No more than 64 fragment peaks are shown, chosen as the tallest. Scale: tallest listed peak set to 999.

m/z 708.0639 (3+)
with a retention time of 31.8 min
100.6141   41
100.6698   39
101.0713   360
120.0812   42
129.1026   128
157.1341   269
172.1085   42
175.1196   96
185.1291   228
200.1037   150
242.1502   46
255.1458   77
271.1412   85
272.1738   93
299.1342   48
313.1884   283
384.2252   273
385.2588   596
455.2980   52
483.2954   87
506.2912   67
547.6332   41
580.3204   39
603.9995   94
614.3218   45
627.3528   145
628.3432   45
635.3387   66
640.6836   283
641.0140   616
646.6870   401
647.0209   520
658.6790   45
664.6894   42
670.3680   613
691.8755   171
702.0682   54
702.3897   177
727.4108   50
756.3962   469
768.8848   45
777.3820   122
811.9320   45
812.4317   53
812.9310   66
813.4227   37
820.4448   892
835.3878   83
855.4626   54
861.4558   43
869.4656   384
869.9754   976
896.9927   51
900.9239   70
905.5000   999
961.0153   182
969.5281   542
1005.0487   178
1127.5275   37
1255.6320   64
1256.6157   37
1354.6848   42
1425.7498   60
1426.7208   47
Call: LAQAVKEELERQLNDLPR (confident, 99%)
PTMs: none; Calculated mass: 2121.1542 Da; Error: +7.4 ppm; Matched intensity: 81%; Bonds covered: 15 of 17; Source protein: Histidinol dehydrogenase (hisD, A0A1M6IUS5); Location: 274-291; Precursor neutral mass: 2121.170 Da; Residues the ladder does not order: L9-E10, N14-D15
Marked peaks:
175.1196 → y1
272.1738 → y2
385.2588 → y3
614.3218 → y5
727.4108 → y6
855.4626 → y7
506.2912 → y8^2+
627.3528 → y10^2+
691.8755 → y11^2+
756.3962 → y12^2+
820.4448 → y13^2+
869.9754 → y14^2+
905.5000 → y15^2+
603.9995 → y15^3+
969.5281 → y16^2+
646.6870 → y16^3+
1005.0487 → y17^2+
670.3680 → y17^3+
185.1291 → b2
313.1884 → b3
384.2252 → b4
483.2954 → b5
869.4656 → b8
255.1458 → y2-NH3
861.4558 → y14-NH3^2+
896.9927 → y15-NH3^2+
961.0153 → y16-NH3^2+
157.1341 → a2
455.2980 → a5
702.3897 → p-NH3^3+
172.1085 → AQ-CO internal
200.1037 → AQ internal
242.1502 → QL internal
271.1412 → AQA internal
101.0713 → immonium Q
647.0209 → y16^3+ M+1

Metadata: The sample is from Desulfofundulus sp. TPOSR. The sample: strain: TPOSR (DSM 110707); genome: GCF_011393055.1; material: cells; treatment: lactate (20 mM) as electron donor; time: mid-exponential phase. Digestion of the proteins employed trypsin. Instrument: Orbitrap Exploris 480 (fragmentation by HCD).